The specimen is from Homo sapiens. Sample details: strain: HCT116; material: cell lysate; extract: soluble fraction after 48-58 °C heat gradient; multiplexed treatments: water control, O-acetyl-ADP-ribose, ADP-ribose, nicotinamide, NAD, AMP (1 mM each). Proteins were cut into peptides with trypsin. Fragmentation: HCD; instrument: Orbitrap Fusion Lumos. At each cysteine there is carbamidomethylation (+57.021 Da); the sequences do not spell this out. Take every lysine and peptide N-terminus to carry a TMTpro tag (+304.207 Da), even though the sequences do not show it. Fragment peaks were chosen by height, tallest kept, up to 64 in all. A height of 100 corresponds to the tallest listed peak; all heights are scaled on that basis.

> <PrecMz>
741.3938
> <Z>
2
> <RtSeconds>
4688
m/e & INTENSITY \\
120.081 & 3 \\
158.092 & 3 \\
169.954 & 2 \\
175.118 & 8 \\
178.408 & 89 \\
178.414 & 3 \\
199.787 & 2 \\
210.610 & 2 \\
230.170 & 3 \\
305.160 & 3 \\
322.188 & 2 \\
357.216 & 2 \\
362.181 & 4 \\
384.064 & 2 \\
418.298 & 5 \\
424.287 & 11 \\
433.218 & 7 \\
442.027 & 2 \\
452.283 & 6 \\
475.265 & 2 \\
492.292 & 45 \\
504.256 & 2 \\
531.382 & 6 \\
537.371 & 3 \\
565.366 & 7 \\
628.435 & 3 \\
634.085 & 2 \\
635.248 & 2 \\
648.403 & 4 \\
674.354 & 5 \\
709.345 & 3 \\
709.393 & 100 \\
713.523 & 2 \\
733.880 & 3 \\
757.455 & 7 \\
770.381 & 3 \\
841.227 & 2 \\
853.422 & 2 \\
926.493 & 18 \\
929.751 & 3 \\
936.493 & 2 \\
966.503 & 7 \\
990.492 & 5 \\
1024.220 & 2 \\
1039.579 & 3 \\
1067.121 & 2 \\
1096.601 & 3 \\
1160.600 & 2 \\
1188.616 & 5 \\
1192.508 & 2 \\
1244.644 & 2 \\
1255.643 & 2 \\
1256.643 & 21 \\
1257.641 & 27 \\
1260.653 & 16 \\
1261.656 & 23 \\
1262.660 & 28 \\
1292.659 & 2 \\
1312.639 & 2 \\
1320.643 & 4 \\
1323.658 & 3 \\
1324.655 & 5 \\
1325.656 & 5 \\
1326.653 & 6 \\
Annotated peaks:
175.12	y1 +R
322.19	y2 +F
492.29	y4 +LG
770.38	y6 +YD
452.28	b1 +F
565.37	b2 +L
990.49	b5 +M[+15.9949]YD
1160.60	b7 +LG
158.09	y1-NH3
305.16	y2-NH3
362.18	y3-NH3
475.27	y4-NH3
853.42	y7-CH4SO
966.50	y8-CH4SO
648.40	b3-CH4SO
926.49	b5-CH4SO
1039.58	b6-CH4SO
1096.60	b7-CH4SO
424.29	a1
537.37	a2
709.39	parent-CH4SO 2+
120.08	imm. F
Call: FLM[+15.9949]YDLGFR (prob. 99%)
Modifications: oxidation on M3 | Share of listed intensity explained: 44% | Bonds covered: 6 of 8 | Observed mass: 1480.773 Da